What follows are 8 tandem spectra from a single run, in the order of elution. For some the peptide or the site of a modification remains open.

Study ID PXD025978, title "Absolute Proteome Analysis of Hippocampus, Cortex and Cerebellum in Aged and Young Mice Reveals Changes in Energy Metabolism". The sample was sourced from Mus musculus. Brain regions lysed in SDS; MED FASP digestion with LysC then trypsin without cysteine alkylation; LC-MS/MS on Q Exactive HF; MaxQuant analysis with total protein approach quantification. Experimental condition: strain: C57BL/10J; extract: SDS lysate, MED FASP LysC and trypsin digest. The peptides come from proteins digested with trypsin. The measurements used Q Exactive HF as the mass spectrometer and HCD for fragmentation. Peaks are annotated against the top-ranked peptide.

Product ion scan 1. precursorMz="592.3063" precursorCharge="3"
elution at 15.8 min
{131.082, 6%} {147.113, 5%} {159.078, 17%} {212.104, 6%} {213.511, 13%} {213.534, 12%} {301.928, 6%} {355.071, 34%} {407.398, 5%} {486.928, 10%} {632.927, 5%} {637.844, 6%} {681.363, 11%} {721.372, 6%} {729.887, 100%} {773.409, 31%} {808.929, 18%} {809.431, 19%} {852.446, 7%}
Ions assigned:
m/z 729.887: y14++
m/z 773.409: y15++
m/z 809.431: y16++ 13C
m/z 808.929: y16++
m/z 159.078: b2
m/z 681.363: y13++
m/z 852.446: y17++
m/z 637.844: y12++
m/z 721.372: y14-NH3++
m/z 131.082: a2
m/z 212.104: b3-H2O
m/z 147.113: y1
Leading candidate: ASASPSTSSTSSRPRAPK (0.90)
Chemical formula: C71H123N25O28; Mass error: +0.1 ppm; Matched intensity: 73%; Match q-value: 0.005; Taxon: Mus musculus

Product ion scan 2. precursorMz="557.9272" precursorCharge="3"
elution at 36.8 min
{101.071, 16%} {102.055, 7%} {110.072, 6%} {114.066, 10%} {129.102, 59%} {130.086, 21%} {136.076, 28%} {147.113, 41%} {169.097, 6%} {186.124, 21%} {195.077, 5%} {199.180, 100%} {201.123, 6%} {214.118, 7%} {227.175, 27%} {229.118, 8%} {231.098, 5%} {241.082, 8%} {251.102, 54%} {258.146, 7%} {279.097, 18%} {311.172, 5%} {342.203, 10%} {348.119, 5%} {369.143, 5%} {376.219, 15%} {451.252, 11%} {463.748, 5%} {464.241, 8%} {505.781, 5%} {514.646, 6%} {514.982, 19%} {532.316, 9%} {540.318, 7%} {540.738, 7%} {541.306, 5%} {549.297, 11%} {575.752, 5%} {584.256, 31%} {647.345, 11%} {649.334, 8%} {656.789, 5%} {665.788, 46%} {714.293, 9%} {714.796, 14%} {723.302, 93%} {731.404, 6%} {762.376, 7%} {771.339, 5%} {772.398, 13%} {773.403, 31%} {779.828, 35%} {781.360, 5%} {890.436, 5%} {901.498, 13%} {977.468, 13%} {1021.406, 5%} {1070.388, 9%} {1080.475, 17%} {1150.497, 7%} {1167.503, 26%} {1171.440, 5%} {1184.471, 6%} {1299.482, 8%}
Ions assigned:
m/z 199.180: a2
m/z 723.302: y12++
m/z 129.102: y1-H2O
m/z 251.102: int YS
m/z 665.788: y11++
m/z 147.113: y1
m/z 584.256: y10++
m/z 136.076: Imm-Y
m/z 227.175: b2
m/z 1167.503: y10
m/z 130.086: y1-NH3
m/z 279.097: int DY
m/z 1080.475: y9
m/z 101.071: Imm-Q
m/z 376.219: y3
m/z 714.796: y12-NH3++
m/z 977.468: y8
m/z 647.345: y5
m/z 342.203: b3
m/z 714.293: y12-H2O++
m/z 229.118: int LD
m/z 258.146: y2-NH3
m/z 540.738: y9++
m/z 762.376: y6
m/z 201.123: int LD-CO
m/z 771.339: y13-NH3++
m/z 656.789: y11-H2O++
m/z 890.436: y7
Leading candidate: ILDYSCSQDRDTQK (0.99)
Chemical formula: C68H110N20O27S; Mass error: +1.7 ppm; Matched intensity: 68%; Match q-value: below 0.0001

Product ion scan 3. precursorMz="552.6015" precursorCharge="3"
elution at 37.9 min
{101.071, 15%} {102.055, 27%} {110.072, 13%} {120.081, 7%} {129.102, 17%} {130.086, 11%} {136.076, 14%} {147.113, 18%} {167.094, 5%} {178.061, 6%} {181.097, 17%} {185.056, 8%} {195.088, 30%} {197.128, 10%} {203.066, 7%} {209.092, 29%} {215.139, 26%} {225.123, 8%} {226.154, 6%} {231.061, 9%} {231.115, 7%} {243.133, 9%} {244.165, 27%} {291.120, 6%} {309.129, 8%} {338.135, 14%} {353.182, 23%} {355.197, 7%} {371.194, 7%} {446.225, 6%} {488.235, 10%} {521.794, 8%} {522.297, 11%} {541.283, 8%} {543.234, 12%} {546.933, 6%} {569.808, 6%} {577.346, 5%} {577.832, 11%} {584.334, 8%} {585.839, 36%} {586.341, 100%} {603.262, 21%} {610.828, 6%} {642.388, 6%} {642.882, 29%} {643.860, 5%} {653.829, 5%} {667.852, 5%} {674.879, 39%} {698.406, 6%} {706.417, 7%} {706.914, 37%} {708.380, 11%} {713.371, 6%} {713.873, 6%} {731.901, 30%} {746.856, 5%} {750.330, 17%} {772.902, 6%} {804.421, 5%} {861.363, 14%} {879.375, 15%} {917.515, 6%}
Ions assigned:
m/z 244.165: y2
m/z 102.055: Imm-E
m/z 147.113: y1
m/z 129.102: y1-H2O
m/z 110.072: Imm-H
m/z 130.086: y1-NH3
m/z 231.061: b2
m/z 584.334: y10++
m/z 203.066: a2
m/z 917.515: y8
m/z 713.873: y12++ 13C
m/z 713.371: y12++
m/z 226.154: y2-H2O
m/z 804.421: y7
Leading candidate: DDEEHLLETSRSPK (0.90)
Chemical formula: C68H110N20O28; Mass error: +1.7 ppm; Matched intensity: 18%; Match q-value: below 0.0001; Taxon: Mus musculus

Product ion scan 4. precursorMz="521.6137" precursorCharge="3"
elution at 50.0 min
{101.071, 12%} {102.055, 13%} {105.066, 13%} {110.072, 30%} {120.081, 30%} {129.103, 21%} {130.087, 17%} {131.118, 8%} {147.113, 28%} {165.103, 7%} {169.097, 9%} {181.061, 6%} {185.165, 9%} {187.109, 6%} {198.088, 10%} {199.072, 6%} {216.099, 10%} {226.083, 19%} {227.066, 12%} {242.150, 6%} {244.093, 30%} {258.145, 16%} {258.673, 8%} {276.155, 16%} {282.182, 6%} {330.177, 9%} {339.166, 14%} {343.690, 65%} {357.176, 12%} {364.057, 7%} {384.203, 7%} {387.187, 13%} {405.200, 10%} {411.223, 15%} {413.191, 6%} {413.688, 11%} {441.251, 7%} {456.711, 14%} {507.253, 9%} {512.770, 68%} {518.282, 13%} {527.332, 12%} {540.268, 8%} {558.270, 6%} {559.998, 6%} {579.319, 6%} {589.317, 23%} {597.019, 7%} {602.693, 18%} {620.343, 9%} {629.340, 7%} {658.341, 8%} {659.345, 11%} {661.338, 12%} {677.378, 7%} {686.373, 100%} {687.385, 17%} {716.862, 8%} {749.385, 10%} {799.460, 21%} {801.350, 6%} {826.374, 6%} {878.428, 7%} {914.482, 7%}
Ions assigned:
m/z 147.113: y1
m/z 129.103: y1-H2O
m/z 130.087: y1-NH3
m/z 661.338: y11++
m/z 101.071: Imm-Q
m/z 716.862: y12-NH3++
m/z 629.340: y11-CH4SO++
m/z 242.150: b2
Leading candidate: IQMSNLM(ox)NQARLK (0.45) / IQM(ox)SNLMNQARLK (0.15)
The site of the modification is ambiguous.

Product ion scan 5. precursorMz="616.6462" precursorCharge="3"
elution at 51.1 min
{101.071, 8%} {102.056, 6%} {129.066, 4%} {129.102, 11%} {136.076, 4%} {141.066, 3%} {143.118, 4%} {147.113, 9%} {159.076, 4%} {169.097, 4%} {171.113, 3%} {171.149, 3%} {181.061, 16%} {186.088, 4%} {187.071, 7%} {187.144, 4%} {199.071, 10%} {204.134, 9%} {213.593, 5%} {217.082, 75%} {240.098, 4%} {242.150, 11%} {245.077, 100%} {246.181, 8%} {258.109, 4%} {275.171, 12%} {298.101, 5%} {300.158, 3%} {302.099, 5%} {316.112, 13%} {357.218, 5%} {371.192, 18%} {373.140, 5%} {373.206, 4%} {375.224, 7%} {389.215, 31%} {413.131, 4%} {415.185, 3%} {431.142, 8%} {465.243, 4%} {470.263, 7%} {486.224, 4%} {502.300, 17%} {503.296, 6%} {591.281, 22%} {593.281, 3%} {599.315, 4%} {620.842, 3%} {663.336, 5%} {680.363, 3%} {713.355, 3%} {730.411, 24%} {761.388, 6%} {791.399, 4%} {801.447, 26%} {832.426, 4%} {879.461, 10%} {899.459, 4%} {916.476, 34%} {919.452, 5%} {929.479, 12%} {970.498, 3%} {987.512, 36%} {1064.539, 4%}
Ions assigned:
m/z 591.281: y5
m/z 929.479: y9
m/z 129.102: y1-H2O
m/z 147.113: y1
m/z 101.071: Imm-Q
m/z 102.056: Imm-E
m/z 761.388: y7
m/z 663.336: b5
m/z 919.452: b7
m/z 465.243: y9++
m/z 791.399: b6
m/z 136.076: Imm-Y
m/z 832.426: y8
Leading candidate: KIEYEQQPAAVPSMEK (0.90)
Chemical formula: C81H130N20O27S; Mass error: +1.8 ppm; Matched intensity: 14%; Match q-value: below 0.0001; Taxon: Mus musculus
Probable co-eluting peptide: DEADADLINAGK (2+, m/z 616.29): y2 204.134, b2 245.077, y3 275.171, b3 316.112, y4 389.215, b4 431.142, y5 502.300, y7 730.411, y8 801.447, y9 916.476, y10 987.512

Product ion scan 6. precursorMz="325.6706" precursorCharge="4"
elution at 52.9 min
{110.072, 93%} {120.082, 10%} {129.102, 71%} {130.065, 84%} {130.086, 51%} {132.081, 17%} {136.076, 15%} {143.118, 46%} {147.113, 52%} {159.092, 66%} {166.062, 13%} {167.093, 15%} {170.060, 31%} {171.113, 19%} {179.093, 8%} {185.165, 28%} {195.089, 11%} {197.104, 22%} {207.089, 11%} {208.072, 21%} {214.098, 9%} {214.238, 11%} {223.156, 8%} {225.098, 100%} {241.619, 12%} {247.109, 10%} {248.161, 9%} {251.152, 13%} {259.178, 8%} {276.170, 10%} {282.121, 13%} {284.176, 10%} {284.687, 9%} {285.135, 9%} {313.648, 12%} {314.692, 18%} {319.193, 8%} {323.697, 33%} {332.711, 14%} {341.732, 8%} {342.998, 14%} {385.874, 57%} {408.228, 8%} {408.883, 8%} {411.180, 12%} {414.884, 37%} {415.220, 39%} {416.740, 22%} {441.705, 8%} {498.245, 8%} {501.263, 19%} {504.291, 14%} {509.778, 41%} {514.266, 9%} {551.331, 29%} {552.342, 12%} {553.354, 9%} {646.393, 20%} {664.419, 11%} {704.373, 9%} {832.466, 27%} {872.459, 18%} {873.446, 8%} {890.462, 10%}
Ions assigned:
m/z 110.072: Imm-H
m/z 129.102: y1-H2O
m/z 159.092: Imm-W
m/z 385.874: y8+++
m/z 147.113: y1
m/z 130.086: y1-NH3
m/z 509.778: y7++
m/z 415.220: y9+++ 13C
m/z 414.884: y9+++
m/z 323.697: y5++
m/z 832.466: y6
m/z 416.740: y6++
m/z 646.393: y5
m/z 501.263: y7-NH3++
m/z 314.692: y5-H2O++
m/z 282.121: b3
m/z 411.180: int SHW
m/z 248.161: y2
m/z 259.178: y4++
m/z 408.228: y6-NH3++
Leading candidate: GSHWWERLTK (0.99)
Chemical formula: C60H86N18O15; Mass error: +1.0 ppm; Matched intensity: 48%; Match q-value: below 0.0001; Taxon: Mus musculus

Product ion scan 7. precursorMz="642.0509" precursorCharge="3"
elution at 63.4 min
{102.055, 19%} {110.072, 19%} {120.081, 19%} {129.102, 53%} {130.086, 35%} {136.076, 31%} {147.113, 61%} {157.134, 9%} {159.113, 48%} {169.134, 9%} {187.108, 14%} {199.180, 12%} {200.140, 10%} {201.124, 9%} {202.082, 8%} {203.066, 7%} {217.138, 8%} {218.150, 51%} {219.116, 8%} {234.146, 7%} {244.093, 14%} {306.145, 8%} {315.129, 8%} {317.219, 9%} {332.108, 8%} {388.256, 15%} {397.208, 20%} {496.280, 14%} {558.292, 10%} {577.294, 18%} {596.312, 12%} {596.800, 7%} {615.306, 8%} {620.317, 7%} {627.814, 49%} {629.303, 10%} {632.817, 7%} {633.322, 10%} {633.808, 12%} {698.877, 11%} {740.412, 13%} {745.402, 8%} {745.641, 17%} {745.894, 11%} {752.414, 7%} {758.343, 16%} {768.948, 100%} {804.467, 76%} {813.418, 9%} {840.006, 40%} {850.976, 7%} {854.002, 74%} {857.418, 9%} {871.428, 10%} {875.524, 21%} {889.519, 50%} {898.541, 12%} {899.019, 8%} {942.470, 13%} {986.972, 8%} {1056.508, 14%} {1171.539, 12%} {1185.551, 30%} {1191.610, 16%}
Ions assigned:
m/z 768.948: b13++
m/z 804.467: b14++
m/z 854.002: b15++
m/z 147.113: y1
m/z 129.102: y1-H2O
m/z 218.150: y2
m/z 889.519: b16++
m/z 159.113: y3++
m/z 130.086: y1-NH3
m/z 102.055: Imm-E
m/z 388.256: y4
m/z 244.093: int QD
m/z 200.140: y2-H2O
m/z 317.219: y3
m/z 201.124: y2-NH3
m/z 157.134: a2
m/z 315.129: int QDA
Leading candidate: AIRILVQERLTQDAVAK (0.90)
Chemical formula: C84H150N26O25; Mass error: +2.2 ppm; Matched intensity: 50%; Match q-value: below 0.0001; Taxon: Mus musculus

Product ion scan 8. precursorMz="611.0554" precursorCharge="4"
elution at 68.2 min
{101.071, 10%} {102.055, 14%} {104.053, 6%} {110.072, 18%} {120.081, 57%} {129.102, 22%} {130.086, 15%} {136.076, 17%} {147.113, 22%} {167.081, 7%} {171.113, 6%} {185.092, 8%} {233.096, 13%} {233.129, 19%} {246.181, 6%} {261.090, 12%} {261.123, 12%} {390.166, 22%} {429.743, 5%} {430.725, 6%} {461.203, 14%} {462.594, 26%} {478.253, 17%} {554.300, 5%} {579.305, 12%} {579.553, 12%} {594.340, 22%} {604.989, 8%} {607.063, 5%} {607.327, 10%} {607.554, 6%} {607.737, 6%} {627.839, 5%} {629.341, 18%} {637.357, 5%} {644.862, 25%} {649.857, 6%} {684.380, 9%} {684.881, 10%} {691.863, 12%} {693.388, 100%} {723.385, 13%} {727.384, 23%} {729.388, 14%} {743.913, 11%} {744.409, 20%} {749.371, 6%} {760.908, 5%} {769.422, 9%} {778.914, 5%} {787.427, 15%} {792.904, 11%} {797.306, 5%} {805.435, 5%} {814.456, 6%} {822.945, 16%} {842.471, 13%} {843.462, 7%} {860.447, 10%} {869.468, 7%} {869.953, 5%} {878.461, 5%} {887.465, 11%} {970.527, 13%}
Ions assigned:
m/z 693.388: y13++
m/z 120.081: Imm-F
m/z 462.594: y13+++
m/z 644.862: y12++
m/z 390.166: int PYE
m/z 129.102: y1-H2O
m/z 147.113: y1
m/z 594.340: y11++
m/z 744.409: y14++ 13C
m/z 233.129: int PY-CO
m/z 136.076: Imm-Y
m/z 822.945: y16++
m/z 787.427: y15++
m/z 130.086: y1-NH3
m/z 102.055: a1
m/z 461.203: int PYEA
m/z 233.096: a2
m/z 842.471: y7-NH3
m/z 261.090: b2
m/z 261.123: int PY
m/z 887.465: y17++
m/z 743.913: y14++
m/z 684.881: y13-NH3++
m/z 684.380: y13-H2O++
m/z 171.113: int GI
m/z 104.053: Imm-M
m/z 778.914: y15-NH3++
m/z 878.461: y17-H2O++
Leading candidate: EMFPYEASTPTGISASCRRPIK (0.90)
Chemical formula: C106H169N29O33S2; Mass error: +1.9 ppm; Matched intensity: 62%; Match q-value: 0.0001; Taxon: Mus musculus
Probable co-eluting peptide: TERQTLIQHFQAMVK (3+, m/z 610.66): y2 246.181, y6 723.385, b6 729.388, y7 860.447, b8 970.527